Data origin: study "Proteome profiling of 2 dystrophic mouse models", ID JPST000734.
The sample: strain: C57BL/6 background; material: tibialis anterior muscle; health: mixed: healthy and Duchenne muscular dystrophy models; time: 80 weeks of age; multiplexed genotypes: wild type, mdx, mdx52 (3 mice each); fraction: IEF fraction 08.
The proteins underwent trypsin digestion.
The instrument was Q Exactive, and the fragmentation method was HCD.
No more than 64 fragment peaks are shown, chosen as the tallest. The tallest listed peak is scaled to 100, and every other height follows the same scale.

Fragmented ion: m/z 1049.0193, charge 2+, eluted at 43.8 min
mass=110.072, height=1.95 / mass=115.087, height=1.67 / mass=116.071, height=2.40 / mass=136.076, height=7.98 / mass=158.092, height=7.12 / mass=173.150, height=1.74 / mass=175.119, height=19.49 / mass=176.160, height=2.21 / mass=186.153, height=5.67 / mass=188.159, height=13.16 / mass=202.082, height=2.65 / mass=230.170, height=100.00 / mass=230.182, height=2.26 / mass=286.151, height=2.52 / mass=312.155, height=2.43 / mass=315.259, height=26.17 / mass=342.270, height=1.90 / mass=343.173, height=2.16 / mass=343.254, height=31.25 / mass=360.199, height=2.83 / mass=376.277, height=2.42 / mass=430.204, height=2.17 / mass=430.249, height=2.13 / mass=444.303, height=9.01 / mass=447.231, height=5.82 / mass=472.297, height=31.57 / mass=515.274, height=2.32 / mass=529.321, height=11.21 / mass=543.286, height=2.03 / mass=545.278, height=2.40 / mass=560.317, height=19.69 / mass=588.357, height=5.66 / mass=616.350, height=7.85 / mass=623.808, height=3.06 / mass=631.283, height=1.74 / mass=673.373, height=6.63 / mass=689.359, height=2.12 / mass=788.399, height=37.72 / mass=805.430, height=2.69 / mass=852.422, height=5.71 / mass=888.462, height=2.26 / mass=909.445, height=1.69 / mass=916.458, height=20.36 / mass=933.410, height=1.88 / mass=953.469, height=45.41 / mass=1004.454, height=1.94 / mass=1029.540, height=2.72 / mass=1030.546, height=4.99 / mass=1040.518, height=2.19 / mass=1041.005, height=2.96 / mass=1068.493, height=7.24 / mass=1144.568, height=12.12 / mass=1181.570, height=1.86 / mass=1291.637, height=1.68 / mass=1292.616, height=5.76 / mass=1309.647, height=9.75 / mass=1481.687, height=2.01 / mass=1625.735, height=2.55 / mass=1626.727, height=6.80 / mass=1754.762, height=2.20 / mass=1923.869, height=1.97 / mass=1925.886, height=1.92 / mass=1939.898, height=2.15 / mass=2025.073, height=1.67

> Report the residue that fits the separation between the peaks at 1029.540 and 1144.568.
The spacing comes out at 115.028. That corresponds to aspartate (D), residue mass 115.027.

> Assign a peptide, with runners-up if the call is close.
[TMT6plex]-IEGSGDQIDTYELSGGAR
Estimated probability: 99%

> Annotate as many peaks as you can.
230.170 tag ion, 953.469 y9, 788.399 b6, 472.297 b2, 343.254 b1, 315.259 a1, 916.458 b7, 560.317 y6, 175.119 y1, 1144.568 b9, 529.321 b3, 1309.647 y12, 444.303 a2, 136.076 Imm-Y, 616.350 b4, 1068.493 y10, 158.092 y1-NH3, 673.373 b5, 447.231 y5, 1292.616 y12-NH3, 852.422 y8, 588.357 a4, 360.199 y4, 1029.540 b8, 202.082 internal GSG, 1625.735 y16, 286.151 y3-NH3, 888.462 a7, 430.204 y5-NH3, 343.173 y4-NH3, 689.359 y7, 543.286 y6-NH3, 1481.687 y14, 1181.570 y11, 1291.637 y12-H2O

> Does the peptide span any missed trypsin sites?
No missed sites.

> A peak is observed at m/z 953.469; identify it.
Peak m/z 953.469 -> y9: the last 9 residues (TYELSGGAR), charge 1+.